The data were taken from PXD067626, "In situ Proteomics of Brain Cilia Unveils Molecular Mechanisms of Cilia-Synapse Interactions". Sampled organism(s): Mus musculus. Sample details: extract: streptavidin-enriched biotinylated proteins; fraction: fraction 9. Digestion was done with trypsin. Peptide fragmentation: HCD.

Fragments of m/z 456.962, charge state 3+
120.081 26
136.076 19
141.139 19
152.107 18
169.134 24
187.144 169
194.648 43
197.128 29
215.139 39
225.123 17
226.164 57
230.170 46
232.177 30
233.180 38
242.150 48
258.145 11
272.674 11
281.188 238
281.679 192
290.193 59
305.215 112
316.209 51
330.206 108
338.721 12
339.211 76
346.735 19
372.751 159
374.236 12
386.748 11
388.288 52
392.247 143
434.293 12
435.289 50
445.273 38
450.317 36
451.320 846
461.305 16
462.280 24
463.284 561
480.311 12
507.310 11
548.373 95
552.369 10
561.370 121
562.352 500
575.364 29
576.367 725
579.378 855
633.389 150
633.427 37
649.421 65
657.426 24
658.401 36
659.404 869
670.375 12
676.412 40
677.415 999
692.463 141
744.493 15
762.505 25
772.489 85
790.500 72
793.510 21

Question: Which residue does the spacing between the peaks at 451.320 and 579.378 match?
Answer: Between the peaks lies a gap of 128.058, matching glutamine (Q), for which the residue mass is 128.059.

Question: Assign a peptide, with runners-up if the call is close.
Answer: [TMTpro]-SALTIQK[TMTpro]
Certainty: probable
Could also be: n/a

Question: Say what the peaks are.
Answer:
677.415 b4+
659.404 b4-H2O+
579.378 y2+
451.320 y1+
576.367 b3+
463.284 b2+
562.352 y2-NH3+
281.679 y2-NH3++
187.144 int(LT-CO)
392.247 b1+
692.463 y3+
561.370 y2-H2O+
305.215 intact tag
548.373 a3+
772.489 b5-H2O+
790.500 b5+
649.421 a4+
290.193 y2++
226.164 y1++
435.289 a2+
242.150 int(IQ)
215.139 int(LT)
445.273 b2-H2O+
197.128 int(LT-H2O)
762.505 a5+
793.510 y4+
346.735 y3++
434.293 y1-NH3+
480.311 y6-H2O++

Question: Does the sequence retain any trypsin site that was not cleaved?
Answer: Zero missed sites.